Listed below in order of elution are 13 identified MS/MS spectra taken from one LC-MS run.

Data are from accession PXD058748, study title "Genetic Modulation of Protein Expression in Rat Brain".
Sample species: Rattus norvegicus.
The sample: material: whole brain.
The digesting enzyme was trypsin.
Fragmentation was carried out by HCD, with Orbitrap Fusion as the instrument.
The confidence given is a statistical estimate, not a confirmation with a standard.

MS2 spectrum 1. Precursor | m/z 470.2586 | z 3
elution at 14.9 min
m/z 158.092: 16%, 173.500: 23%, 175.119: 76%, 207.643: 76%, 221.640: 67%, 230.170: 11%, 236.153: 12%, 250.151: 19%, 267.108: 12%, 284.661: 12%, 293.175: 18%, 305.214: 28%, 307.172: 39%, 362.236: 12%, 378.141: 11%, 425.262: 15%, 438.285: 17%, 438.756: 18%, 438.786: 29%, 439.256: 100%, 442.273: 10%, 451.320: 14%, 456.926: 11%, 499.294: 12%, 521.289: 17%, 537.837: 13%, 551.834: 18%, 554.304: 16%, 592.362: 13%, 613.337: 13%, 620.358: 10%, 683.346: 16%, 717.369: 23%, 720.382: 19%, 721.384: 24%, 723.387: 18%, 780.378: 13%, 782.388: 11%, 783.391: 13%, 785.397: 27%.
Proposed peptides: {"(tmtpro)-HGNIEEHLR": "99%"}
Ion assignments:
158.092 → y1-NH3
175.119 → y1
221.640 → b1^2
250.151 → b2^2
305.214 → whole tag
307.172 → b3^2
425.262 → y3
442.273 → b1
499.294 → b2
554.304 → y4
613.337 → b3
683.346 → y5

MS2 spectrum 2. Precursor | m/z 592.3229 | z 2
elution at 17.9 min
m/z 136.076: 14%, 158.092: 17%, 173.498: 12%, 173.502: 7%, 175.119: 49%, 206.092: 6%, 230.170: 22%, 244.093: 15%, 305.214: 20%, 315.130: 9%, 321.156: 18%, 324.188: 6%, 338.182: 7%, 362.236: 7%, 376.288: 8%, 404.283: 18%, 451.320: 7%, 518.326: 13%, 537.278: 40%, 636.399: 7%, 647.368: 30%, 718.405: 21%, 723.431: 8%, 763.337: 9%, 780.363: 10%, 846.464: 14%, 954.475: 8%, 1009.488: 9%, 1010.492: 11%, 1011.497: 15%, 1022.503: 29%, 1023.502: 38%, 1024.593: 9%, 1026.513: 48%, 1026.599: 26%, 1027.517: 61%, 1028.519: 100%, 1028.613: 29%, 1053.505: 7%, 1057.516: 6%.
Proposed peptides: {"(tmtpro)-VNEAQYR": "99%"}
Ion assignments:
136.076 → Imm-Y
158.092 → y1-NH3
175.119 → y1
305.214 → whole tag
315.130 → int. NEA
321.156 → y2-NH3
338.182 → y2
376.288 → a1
404.283 → b1
518.326 → b2
537.278 → y4
647.368 → b3
718.405 → b4
763.337 → y6-NH3
780.363 → y6
846.464 → b5

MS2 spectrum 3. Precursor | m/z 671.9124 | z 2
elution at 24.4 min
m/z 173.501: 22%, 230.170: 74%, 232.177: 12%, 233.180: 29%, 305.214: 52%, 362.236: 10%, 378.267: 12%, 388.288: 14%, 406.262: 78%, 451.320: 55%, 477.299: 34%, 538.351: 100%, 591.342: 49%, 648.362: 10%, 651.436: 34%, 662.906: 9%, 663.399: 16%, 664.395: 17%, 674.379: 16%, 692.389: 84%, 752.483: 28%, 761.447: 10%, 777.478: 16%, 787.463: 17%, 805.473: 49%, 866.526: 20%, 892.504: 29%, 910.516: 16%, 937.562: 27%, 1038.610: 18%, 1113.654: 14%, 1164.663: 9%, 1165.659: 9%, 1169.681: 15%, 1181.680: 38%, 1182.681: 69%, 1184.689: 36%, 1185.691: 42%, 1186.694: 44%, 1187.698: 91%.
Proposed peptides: {"(tmtpro)-TANTISK(tmtpro)": "99%"}
Ion assignments:
305.214 → whole tag
378.267 → a1
406.262 → b1
451.320 → y1
477.299 → b2
538.351 → y2
591.342 → b3
651.436 → y3
662.906 → precursor-H2O^2
663.399 → precursor-NH3^2
664.395 → a4
674.379 → b4-H2O
692.389 → b4
752.483 → y4
777.478 → a5
787.463 → b5-H2O
805.473 → b5
866.526 → y5
892.504 → b6
937.562 → y6

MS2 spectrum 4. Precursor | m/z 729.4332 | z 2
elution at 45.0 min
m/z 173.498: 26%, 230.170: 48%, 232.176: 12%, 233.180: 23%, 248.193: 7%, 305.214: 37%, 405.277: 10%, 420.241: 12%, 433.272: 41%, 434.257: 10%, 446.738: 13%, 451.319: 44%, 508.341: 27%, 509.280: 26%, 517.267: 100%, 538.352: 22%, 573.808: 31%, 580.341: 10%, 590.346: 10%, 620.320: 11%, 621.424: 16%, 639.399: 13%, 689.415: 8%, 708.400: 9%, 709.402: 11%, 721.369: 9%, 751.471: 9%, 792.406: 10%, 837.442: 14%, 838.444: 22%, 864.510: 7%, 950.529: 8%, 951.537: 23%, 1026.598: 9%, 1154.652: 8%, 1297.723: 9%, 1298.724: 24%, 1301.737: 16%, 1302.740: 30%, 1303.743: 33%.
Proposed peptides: {"(tmtpro)-QFQELGK(tmtpro)": "99%"}
Ion assignments:
305.214 → whole tag
405.277 → a1
433.272 → b1
451.319 → y1
508.341 → y2
580.341 → b2
621.424 → y3
708.400 → b3
837.442 → b4
950.529 → b5

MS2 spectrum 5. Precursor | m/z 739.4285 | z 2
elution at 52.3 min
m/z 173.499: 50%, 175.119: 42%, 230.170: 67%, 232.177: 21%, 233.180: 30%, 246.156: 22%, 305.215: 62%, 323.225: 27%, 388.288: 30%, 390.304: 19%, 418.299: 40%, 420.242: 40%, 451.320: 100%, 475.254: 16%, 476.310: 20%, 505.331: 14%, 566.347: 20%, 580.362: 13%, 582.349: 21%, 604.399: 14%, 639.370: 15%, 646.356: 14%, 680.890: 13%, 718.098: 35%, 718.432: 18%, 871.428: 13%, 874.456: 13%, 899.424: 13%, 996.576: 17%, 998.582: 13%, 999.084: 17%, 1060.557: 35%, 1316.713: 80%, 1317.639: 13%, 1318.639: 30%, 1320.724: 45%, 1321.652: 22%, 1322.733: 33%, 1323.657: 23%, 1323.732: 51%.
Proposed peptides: {"(tmtpro)-ISVC(cam)QGQILR": "90%"}
Ion assignments:
175.119 → y1
305.215 → whole tag
390.304 → a1
418.299 → b1
505.331 → b2
604.399 → b3
874.456 → y7
1060.557 → y9

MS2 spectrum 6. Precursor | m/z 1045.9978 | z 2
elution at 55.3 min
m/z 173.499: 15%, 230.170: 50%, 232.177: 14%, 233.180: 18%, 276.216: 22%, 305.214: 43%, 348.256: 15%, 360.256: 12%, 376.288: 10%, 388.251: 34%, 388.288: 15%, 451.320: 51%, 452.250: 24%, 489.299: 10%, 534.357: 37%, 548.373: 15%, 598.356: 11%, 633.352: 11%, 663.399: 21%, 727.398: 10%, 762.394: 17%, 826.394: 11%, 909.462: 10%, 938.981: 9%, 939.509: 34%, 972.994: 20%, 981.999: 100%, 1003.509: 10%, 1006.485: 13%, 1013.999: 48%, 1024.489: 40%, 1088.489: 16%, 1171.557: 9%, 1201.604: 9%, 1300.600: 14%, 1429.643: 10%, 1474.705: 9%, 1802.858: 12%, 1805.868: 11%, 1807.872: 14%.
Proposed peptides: {"(tmtpro)-M(ox)TGSEFDFEEM(ox)K(tmtpro)": "99%"}
Ion assignments:
305.214 → whole tag
451.320 → y1
452.250 → b1
489.299 → b2-CH4SO
534.357 → y2-CH4SO
598.356 → y2
633.352 → b4-CH4SO
663.399 → y3-CH4SO
727.398 → y3
762.394 → b5-CH4SO
826.394 → b5
909.462 → b6-CH4SO
939.509 → y5-CH4SO
1003.509 → y5
1013.999 → precursor-CH4SO^2
1024.489 → b7-CH4SO
1088.489 → b7
1171.557 → b8-CH4SO
1201.604 → y7-CH4SO
1300.600 → b9-CH4SO
1429.643 → b10-CH4SO
1474.705 → y10-CH4SO

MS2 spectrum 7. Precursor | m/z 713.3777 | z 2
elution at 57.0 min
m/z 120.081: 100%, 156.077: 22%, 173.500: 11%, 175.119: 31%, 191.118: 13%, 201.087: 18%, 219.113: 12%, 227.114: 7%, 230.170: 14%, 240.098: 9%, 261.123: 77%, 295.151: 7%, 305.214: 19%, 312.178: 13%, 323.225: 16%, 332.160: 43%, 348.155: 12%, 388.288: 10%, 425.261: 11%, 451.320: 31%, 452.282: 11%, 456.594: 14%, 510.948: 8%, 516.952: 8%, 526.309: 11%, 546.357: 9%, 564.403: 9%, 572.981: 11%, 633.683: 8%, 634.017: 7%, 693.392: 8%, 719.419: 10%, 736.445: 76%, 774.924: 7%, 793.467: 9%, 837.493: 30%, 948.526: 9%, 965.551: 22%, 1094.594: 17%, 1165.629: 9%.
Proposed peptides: {"(ac)-AFAEQTPLTLHR": "99%"}
Ion assignments:
120.081 → Imm-F
175.119 → y1
191.118 → int. FA-CO
201.087 → int. AE
219.113 → int. FA
261.123 → b2
295.151 → y2-NH3
312.178 → y2
332.160 → b3
348.155 → int. FAE
425.261 → y3
526.309 → y4
719.419 → y6-NH3
736.445 → y6
837.493 → y7
948.526 → y8-NH3
965.551 → y8
1094.594 → y9
1165.629 → y10

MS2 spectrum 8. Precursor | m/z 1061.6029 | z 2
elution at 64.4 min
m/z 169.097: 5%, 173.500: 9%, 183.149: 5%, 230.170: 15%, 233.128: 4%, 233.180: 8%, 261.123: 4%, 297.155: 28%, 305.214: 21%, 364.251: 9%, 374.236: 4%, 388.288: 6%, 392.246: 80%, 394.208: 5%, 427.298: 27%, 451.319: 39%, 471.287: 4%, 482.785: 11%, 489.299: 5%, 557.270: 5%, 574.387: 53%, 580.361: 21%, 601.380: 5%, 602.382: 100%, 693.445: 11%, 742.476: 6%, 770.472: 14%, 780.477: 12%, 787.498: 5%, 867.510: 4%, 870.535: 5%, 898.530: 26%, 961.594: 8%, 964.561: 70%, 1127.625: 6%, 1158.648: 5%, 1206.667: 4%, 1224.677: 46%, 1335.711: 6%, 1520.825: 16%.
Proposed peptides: {"(tmtpro)-SPIPAQPYPSSLEK(tmtpro)": "99%"}
Ion assignments:
169.097 → int. PA
233.128 → int. PY-CO
261.123 → int. PY
297.155 → int. PAQ
305.214 → whole tag
364.251 → a1
392.246 → b1
394.208 → int. PAQP
451.319 → y1
471.287 → b2-H2O
489.299 → b2
557.270 → int. PAQPY
574.387 → a3
580.361 → y2
602.382 → b3
693.445 → y3
742.476 → a5
770.472 → b5
780.477 → y4
867.510 → y5
870.535 → a6
898.530 → b6
964.561 → y6
1127.625 → y7
1158.648 → b8
1206.667 → y8-H2O
1224.677 → y8
1335.711 → y9-NH3
1520.825 → y11

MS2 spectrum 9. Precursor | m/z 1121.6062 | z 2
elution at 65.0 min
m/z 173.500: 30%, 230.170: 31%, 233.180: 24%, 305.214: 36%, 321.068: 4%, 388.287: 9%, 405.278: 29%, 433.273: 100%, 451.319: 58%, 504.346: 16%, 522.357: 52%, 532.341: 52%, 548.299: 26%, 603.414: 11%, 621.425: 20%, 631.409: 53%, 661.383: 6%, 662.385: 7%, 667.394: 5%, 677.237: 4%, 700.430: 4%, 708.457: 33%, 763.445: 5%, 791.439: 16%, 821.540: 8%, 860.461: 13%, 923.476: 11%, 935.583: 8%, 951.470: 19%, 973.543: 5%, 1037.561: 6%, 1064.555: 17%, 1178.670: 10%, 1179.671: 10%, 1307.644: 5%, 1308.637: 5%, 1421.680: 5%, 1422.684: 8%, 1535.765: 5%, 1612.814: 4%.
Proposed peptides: {"(tmtpro)-QVVC(cam)C(cam)IGGENLSVAK(tmtpro)": "99%"}
Ion assignments:
305.214 → whole tag
321.068 → int. C(cam)C(cam)
405.278 → a1
433.273 → b1
451.319 → y1
504.346 → a2
522.357 → y2
532.341 → b2
603.414 → a3
621.425 → y3
631.409 → b3
708.457 → y4
763.445 → a4
791.439 → b4
821.540 → y5
923.476 → a5
935.583 → y6
951.470 → b5
1064.555 → b6
1178.670 → y9
1179.671 → y9 iso1
1307.644 → b9
1308.637 → b9 iso1
1421.680 → b10
1422.684 → b10 iso1

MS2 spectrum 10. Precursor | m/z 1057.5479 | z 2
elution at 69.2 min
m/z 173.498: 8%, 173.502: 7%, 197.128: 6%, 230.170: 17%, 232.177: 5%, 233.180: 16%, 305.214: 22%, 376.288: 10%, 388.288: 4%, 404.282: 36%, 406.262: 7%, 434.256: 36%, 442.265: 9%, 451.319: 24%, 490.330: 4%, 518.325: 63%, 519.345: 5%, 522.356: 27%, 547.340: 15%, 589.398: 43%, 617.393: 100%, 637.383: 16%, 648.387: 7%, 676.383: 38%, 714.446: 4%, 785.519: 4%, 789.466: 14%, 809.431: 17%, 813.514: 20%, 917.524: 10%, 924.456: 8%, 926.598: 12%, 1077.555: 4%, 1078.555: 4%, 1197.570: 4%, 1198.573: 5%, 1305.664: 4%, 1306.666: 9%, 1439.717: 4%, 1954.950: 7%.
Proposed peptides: {"(tmtpro)-ELELQC(cam)LDGDDAK(tmtpro)": "99%"}
Ion assignments:
305.214 → whole tag
406.262 → a1
434.256 → b1
451.319 → y1
519.345 → a2
522.356 → y2
547.340 → b2
637.383 → y3
648.387 → a3
676.383 → b3
789.466 → b4
809.431 → y5
917.524 → b5
924.456 → y6
1077.555 → b6
1078.555 → b6 iso1
1197.570 → y8
1198.573 → y8 iso1
1305.664 → b8

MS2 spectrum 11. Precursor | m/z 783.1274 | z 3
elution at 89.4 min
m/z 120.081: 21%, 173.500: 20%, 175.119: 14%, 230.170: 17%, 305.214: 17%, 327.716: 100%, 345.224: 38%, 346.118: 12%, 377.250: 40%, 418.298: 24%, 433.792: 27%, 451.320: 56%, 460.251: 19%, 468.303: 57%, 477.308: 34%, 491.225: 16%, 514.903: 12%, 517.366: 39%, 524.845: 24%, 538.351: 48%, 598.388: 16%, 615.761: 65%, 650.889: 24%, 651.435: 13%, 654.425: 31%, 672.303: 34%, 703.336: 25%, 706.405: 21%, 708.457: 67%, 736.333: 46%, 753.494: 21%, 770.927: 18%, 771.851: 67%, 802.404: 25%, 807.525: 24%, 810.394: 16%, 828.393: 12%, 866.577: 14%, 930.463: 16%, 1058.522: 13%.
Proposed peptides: {"(tmtpro)-LVHVLSLC(cam)GQEVGLSK(tmtpro)": "99%"}
Ion assignments:
305.214 → whole tag
327.716 → b3^2
346.118 → int. C(cam)GQ
377.250 → b4^2
418.298 → b1
433.792 → b5^2
451.320 → y1
468.303 → b6-H2O^2
477.308 → b6^2
517.366 → b2
524.845 → b7-H2O^2
538.351 → y2
651.435 → y3
654.425 → b3
706.405 → b10^2
708.457 → y4
753.494 → b4
770.927 → b11^2
807.525 → y5
866.577 → b5

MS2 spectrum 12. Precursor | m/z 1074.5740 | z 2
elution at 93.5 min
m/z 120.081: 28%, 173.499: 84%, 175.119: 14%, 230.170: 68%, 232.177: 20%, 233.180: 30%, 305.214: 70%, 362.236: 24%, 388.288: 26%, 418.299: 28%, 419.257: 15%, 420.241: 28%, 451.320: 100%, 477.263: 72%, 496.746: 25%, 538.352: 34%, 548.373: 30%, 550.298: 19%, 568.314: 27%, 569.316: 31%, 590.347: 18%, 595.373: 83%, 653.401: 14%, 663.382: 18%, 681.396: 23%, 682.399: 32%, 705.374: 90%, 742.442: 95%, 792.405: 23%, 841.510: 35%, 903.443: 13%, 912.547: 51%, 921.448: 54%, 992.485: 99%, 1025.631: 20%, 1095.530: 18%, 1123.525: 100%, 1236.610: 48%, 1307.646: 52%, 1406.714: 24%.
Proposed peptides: {"(tmtpro)-GDLDSEAMIAVFGSK(tmtpro)": "99%"}
Ion assignments:
120.081 → Imm-F
305.214 → whole tag
362.236 → b1
451.320 → y1
477.263 → b2
538.352 → y2
590.347 → b3
595.373 → y3
705.374 → b4
742.442 → y4
792.405 → b5
841.510 → y5
903.443 → b6-H2O
912.547 → y6
921.448 → b6
992.485 → b7
1025.631 → y7
1095.530 → a8
1123.525 → b8
1236.610 → b9
1307.646 → b10
1406.714 → b11

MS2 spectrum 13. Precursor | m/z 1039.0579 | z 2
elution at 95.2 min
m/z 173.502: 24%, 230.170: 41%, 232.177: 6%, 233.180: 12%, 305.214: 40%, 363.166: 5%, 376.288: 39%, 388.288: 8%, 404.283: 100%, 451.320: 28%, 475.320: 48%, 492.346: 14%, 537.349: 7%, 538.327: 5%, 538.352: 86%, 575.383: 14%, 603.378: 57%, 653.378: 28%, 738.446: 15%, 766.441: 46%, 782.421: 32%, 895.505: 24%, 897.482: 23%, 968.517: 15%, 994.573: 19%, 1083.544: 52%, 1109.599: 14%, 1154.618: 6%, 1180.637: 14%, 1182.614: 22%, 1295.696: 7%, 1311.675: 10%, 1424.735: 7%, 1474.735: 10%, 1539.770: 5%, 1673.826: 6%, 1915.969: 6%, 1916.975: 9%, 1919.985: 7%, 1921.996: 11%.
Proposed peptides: {"(tmtpro)-VAQYMADVLEDSK(tmtpro)": "99%"}
Ion assignments:
305.214 → whole tag
363.166 → int. AQY
376.288 → a1
404.283 → b1
451.320 → y1
475.320 → b2
538.352 → y2
575.383 → a3
603.378 → b3
653.378 → y3
738.446 → a4
766.441 → b4
782.421 → y4
895.505 → y5
897.482 → b5
968.517 → b6
994.573 → y6
1083.544 → b7
1109.599 → y7
1154.618 → a8
1180.637 → y8
1182.614 → b8
1295.696 → b9
1311.675 → y9
1424.735 → b10
1474.735 → y10
1539.770 → b11
1673.826 → y12